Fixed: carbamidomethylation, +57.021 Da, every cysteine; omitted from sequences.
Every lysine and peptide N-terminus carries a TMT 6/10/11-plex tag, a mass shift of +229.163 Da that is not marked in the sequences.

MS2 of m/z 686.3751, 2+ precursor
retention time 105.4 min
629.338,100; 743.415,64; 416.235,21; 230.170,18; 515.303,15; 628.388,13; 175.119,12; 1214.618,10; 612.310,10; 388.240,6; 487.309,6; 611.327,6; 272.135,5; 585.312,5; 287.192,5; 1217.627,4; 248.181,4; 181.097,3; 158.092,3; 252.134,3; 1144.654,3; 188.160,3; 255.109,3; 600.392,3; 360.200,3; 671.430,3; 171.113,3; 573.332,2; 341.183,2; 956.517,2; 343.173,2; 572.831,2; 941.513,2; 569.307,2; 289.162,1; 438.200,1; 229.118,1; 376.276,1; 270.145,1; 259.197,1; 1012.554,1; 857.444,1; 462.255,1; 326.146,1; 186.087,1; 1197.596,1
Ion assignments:
m/z 175.119: y1 +R
m/z 289.162: y2 +N
m/z 360.200: y3 +A
m/z 629.338: y6 +PTA
m/z 857.444: y8 +LD
m/z 956.517: y9 +V
m/z 287.192: b1 +G
m/z 416.235: b2 +E
m/z 515.303: b3 +V
m/z 628.388: b4 +L
m/z 743.415: b5 +D
m/z 941.513: b7 +PT
m/z 1012.554: b8 +A
m/z 158.092: y1-NH3
m/z 272.135: y2-NH3
m/z 343.173: y3-NH3
m/z 611.327: y6-H2O
m/z 612.310: y6-NH3
m/z 259.197: a1
m/z 388.240: a2
m/z 487.309: a3
m/z 600.392: a4
m/z 186.087: internal-AN
m/z 229.118: internal-EV
m/z 252.134: internal-PTA-H2O
m/z 270.145: internal-PTA
m/z 341.183: internal-PTAA
m/z 230.170: tag ion
Proposed peptides:
1) GEVLDPTAANR: very high
Mods: only the fixed ones | Error: -0.0 ppm | Intensity explained: 85% | Bond coverage: 9 of 10 | Taxon: Homo sapiens

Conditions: This sample is of Homo sapiens origin. Proteins were subjected to digestion with trypsin. Note that the data were acquired on Q Exactive with HCD fragmentation.